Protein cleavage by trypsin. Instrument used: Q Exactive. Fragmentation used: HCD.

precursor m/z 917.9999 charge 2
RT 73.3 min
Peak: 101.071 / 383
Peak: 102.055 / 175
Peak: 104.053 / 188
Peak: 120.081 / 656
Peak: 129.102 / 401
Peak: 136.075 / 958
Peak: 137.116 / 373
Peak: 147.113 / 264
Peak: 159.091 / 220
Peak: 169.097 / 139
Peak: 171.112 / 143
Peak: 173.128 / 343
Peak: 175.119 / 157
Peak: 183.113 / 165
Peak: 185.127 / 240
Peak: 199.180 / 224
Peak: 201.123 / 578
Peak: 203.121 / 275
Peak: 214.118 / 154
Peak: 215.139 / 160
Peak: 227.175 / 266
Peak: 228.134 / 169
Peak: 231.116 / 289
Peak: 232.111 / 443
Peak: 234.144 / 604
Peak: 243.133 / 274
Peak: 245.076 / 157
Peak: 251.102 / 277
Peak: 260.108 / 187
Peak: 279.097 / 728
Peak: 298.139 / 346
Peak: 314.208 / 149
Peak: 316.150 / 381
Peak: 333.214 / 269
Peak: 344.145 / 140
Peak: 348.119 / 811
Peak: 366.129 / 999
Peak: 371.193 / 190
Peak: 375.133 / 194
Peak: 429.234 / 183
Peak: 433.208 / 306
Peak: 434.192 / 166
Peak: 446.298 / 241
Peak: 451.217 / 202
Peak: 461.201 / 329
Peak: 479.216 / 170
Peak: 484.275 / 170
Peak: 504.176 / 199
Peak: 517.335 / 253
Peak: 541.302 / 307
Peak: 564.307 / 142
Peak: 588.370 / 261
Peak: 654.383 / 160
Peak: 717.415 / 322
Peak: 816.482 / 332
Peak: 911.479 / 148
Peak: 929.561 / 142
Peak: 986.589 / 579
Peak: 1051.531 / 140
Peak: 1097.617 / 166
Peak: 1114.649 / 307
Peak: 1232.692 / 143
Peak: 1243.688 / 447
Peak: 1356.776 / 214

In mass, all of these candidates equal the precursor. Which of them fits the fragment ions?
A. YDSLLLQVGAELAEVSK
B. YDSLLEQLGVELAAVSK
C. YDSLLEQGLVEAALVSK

C

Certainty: 0.90
Peak annotations:
y(1): 147.113
y(2): 234.144
y(3): 333.214
y(4): 446.298
y(5): 517.335
y(6): 588.370
y(7): 717.415
y(8): 816.482
y(9): 929.561
y(10): 986.589
y(11): 1114.649
y(12): 1243.688
y(13): 1356.776
b(2): 279.097
b(3): 366.129
b(4): 479.216
y(1)-H2O: 129.102
y(11)-NH3: 1097.617
b(3)-H2O: 348.119
b(4)-H2O: 461.201
a(2): 251.102
a(4): 451.217
int(GL): 171.112
int(SL-CO): 173.128
int(SL-H2O): 183.113
int(AL): 185.127
int(LL-CO): 199.180
int(SL): 201.123
int(LE-CO): 215.139
int(LL): 227.175
int(LE): 243.133
int(DSL-H2O): 298.139
int(SLL): 314.208
int(DSL): 316.150
int(LEQ): 371.193
int(DSLL): 429.234
int(LLEQ): 484.275
imm Q: 101.071
imm E: 102.055
imm Y: 136.075